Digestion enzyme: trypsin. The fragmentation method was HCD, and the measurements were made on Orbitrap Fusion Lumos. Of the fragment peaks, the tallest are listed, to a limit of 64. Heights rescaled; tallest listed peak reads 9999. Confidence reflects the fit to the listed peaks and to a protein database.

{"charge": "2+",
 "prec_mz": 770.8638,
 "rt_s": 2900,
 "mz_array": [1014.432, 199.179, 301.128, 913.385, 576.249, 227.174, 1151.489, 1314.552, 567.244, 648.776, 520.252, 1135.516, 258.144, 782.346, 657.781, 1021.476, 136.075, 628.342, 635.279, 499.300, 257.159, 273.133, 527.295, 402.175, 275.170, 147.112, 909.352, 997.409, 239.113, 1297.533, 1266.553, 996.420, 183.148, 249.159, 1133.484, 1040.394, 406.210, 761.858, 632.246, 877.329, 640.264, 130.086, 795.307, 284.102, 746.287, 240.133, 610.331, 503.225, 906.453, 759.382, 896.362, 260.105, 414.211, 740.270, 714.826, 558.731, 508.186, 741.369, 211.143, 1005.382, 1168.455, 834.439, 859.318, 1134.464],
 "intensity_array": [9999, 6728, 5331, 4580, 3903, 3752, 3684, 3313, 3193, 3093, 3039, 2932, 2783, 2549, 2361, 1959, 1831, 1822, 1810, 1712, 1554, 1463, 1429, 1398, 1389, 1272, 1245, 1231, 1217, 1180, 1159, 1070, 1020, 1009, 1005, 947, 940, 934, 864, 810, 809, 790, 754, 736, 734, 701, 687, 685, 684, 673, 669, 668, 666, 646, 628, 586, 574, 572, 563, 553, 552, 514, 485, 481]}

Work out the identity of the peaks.
y1 +K 147.112; y2 +Q 275.170; y3 +M 406.210; y4 +N 520.252; y5 +D 635.279; y6 +F 782.346; y7 +M 913.385; y8 +T 1014.432; y9 +H 1151.489; y9^2 576.249; y10 +Y 1314.552; y10^2 657.781; b2 +II 227.174; b4 +YH 527.295; b5 +T 628.342; b6 +M 759.382; b7 +F 906.453; b8 +D 1021.476; b9 +N 1135.516; b10 +M 1266.553; y1-NH3 130.086; y2-H2O 257.159; y2-NH3 258.144; y4-NH3 503.225; y7-NH3 896.362; y8-H2O 996.420; y8-NH3 997.409; y9-H2O 1133.484; y9-NH3 1134.464; y9-H2O^2 567.244; y10-NH3 1297.533; y10-H2O^2 648.776; b5-H2O 610.331; b6-H2O 741.369; a2 199.179; a4 499.300; prec-H2O^2 761.858; internal HT 239.113; internal MQ 260.105; internal YH-CO 273.133; internal YH 301.128; internal YHT 402.175; internal IYH 414.211; internal MFDN 508.186; immonium Y 136.075

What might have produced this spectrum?
IIYHTMFDNMQK 99%

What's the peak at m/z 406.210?
m/z: 406.210 | Ion: y3 | Description: the last 3 residues (MQK), charge 1+

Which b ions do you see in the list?
b2, b4, b5, b6, b7, b8, b9 and b10.

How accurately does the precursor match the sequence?
Calculated m/z: 770.8680; error: -5.4 ppm.

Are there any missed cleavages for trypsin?
None present.